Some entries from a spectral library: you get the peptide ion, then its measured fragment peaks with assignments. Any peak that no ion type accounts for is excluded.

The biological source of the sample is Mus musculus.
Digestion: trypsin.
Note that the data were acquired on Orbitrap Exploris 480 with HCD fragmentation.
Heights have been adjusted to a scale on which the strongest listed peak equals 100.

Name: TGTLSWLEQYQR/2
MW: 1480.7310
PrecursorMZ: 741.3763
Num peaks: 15
159.092 11 immonium W
175.120 13 y1
242.113 19 b3-H2O
260.124 33 b3
355.197 15 b4-H2O
442.229 12 b5-H2O
466.239 14 y3
577.275 11 y4-NH3
594.299 18 y4
723.344 65 y5
732.368 26 p-H2O 2+
836.426 61 y6
1022.505 67 y7
1109.537 100 y8
1222.617 18 y9
ID confidence: confident

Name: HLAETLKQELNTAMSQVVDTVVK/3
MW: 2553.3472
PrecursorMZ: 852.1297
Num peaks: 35
223.155 36 a2
246.179 21 y2
251.149 100 b2
322.188 13 b3
446.298 14 y4
451.232 12 b4
525.784 21 b9 2+
561.325 17 y5
582.321 20 b10 2+
582.824 22 b10 2+ M+1
630.838 12 b11-NH3 2+
639.352 19 b11 2+
660.391 29 y6
665.359 22 b6
681.358 23 b12-NH3 2+
689.867 24 b12 2+
716.379 26 b13-H2O 2+
716.877 44 b13-NH3 2+
725.385 43 b13 2+
759.455 19 y7
782.401 20 b14-NH3 2+
790.901 32 b14 2+
834.431 14 b15 2+
846.124 55 p-H2O 3+
846.450 99 p-NH3 3+
887.524 25 y8
898.461 17 b16 2+
948.002 17 b17 2+
974.549 75 y9
1105.584 87 y10
1152.610 74 y21 2+
1176.625 40 y11
1209.174 15 y22 2+
1277.681 29 b11
1391.711 25 y13
ID confidence: confident

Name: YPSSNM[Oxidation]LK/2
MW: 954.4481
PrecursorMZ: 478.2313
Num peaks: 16
129.102 9 y1-H2O
130.086 4 y1-NH3
136.076 43 immonium Y
147.113 9 y1
185.092 3 int PS
233.128 14 a2
261.124 10 b2
364.701 9 y7-CH4SO 2+
387.695 3 y7-H2O 2+
396.700 100 y7 2+
446.232 5 p-CH4SO 2+
608.308 8 y5
677.328 3 y6-H2O
695.340 42 y6
728.395 7 y7-CH4SO
792.393 28 y7
ID confidence: confident

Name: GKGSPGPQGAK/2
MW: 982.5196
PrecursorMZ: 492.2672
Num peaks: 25
129.102 69 y1-H2O
130.086 3 y1-NH3
147.112 9 y1
169.096 8 b2-NH3
186.123 46 b2
225.134 6 b3-H2O
243.145 4 b3
275.170 6 y3
283.139 3 int GPQ
302.183 3 a4
312.167 5 b4-H2O
313.151 4 b4-NH3
330.176 23 b4
463.753 8 y10 2+
483.259 31 p-H2O 2+
484.254 3 b6
500.282 4 y5
508.249 2 int PGPQGA
557.300 6 y6
654.355 86 y7
709.357 4 b8
741.387 16 y8
780.403 4 y9-H2O
798.407 100 y9
837.418 5 b10
ID confidence: confident